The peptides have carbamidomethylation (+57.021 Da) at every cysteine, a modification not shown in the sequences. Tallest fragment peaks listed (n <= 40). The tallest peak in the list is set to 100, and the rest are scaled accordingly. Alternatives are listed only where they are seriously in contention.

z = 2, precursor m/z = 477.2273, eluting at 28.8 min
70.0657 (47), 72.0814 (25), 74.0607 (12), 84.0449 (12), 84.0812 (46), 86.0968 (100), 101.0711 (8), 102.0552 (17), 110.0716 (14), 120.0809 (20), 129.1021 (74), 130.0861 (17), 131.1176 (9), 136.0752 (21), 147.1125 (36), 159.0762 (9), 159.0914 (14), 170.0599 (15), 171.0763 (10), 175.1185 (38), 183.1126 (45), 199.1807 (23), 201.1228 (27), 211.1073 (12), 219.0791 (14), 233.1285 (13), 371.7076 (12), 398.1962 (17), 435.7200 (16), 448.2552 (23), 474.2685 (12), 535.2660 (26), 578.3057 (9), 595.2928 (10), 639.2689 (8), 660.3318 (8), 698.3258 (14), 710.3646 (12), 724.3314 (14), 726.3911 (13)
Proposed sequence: EVEM[Oxidation]GPFK via the M+1 peak - 90%; TGPYSICR - 10%
More than one sequence is compatible with the scan.
Modifications: oxidation on M4 | Chemical formula: C42H65N9O14S | Theoretical neutral mass: 951.4372 Da | Backbone bonds with an ion: 4 of 7 | Measured neutral mass: 952.440 Da (M+1 peak)
Marked peaks under the best match:
70.0657 47 immonium P
72.0814 25 immonium V
74.0607 12 none
84.0449 12 immonium E-18
84.0812 46 immonium K-17
86.0968 100 none
101.0711 8 none
102.0552 17 a1
110.0716 14 none
120.0809 20 immonium F
129.1021 74 y1-18
130.0861 17 y1-17
131.1176 9 none
136.0752 21 none
147.1125 36 y1
159.0762 9 none
159.0914 14 none
170.0599 15 none
171.0763 10 none
175.1185 38 none
183.1126 45 none
199.1807 23 none
201.1228 27 a2
211.1073 12 b2-18
219.0791 14 none
233.1285 13 none
371.7076 12 none
398.1962 17 none
435.7200 16 none
448.2552 23 y4
474.2685 12 none
535.2660 26 none
578.3057 9 none
595.2928 10 y5
639.2689 8 none
660.3318 8 y6-64
698.3258 14 none
710.3646 12 none
724.3314 14 y6
726.3911 13 none

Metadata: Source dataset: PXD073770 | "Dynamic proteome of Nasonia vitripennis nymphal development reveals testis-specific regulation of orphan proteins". The sample was sourced from Nasonia vitripennis. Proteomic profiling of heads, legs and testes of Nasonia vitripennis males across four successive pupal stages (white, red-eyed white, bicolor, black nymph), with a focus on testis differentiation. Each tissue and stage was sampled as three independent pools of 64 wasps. Digestion was done with trypsin. The mass spectrometer was Q Exactive HF.